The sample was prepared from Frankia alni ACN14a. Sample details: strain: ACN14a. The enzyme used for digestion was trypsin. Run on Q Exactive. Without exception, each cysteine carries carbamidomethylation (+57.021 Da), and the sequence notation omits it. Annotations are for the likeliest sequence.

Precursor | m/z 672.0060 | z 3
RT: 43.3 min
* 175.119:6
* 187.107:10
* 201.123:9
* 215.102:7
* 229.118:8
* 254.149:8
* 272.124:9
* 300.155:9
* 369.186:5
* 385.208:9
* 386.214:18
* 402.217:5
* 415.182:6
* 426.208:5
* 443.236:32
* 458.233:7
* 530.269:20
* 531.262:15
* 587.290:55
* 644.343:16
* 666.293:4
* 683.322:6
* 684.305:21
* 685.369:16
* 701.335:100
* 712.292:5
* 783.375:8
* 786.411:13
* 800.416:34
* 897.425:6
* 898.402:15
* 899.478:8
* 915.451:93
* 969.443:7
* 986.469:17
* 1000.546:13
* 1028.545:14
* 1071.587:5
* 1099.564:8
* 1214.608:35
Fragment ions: y8+ 701.335, b9+ 915.451, y7+ 587.290, b12+ 1214.608, y5+ 443.236, y8-NH3+ 684.305, y6+ 530.269, y4+ 386.214, y11+ 986.469, b6+ 644.343, b5+ 531.262, y10-NH3+ 898.402, b10+ 1028.545, a10+ 1000.546, internal VD-CO 187.107, internal DL-CO 201.123, internal AAEL 385.208, internal ELG 300.155, internal AAE 272.124, y9-NH3+ 783.375, internal DL 229.118, y11-NH3+ 969.443, b9++ 458.233, internal VD 215.102, internal DLAD 415.182, y1+ 175.119, y8-H2O+ 683.322, y10-H2O+ 897.425, y4-NH3+ 369.186, b4+ 402.217, y5-NH3+ 426.208
First choice: KMAAELGVDLADVNGSGPGGR
How sure: 99%
Modifications: none
Precursor error: +0.6 ppm
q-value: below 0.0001
From protein: Dihydrolipoamide acetyltransferase component of pyruvate dehydrogenase complex (sucB, Q0RFF3)
Protein positions: 180-200
Observed mass: 2012.996 Da
Residues the ladder does not order: K1-A4, G7-D9, A11-D12, P18-G20